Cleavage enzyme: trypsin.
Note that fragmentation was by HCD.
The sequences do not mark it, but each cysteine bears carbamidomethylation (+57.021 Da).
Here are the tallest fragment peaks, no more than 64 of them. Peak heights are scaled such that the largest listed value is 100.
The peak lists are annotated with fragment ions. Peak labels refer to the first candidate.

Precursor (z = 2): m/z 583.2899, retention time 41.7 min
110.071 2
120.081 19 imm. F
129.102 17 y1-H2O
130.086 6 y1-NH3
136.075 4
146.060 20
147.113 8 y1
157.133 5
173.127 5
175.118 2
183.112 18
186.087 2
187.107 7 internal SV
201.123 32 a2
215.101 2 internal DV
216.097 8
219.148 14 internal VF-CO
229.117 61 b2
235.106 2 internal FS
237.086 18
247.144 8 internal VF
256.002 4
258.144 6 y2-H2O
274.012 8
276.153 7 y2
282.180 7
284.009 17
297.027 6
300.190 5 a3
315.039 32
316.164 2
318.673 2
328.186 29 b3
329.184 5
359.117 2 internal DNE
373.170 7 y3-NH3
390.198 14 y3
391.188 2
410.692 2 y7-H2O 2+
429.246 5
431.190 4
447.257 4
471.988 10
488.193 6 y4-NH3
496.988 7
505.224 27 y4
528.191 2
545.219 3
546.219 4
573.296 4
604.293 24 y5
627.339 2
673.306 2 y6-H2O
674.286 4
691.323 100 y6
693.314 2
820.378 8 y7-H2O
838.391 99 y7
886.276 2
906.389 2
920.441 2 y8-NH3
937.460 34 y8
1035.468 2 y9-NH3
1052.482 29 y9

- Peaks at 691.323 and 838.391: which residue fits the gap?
  The gap is 147.068, which matches phenylalanine (F), residue mass 147.068.

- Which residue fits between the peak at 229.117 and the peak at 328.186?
  It works out to 99.069, which fits valine (V) (residue mass 99.068).

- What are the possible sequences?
  LDVFSVDNEK
Confidence in the match: 0.99
Alternatives: -

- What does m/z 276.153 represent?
  Peak at m/z 276.153, assigned y2: the last 2 residues (EK), charge 1+.

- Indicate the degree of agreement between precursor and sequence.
  The m/z should be 583.2904 in theory, so the error is -0.9 ppm.

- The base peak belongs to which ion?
  The peak at m/z 691.323 belongs to y6, i.e. the last 6 residues (SVDNEK), charge 1+.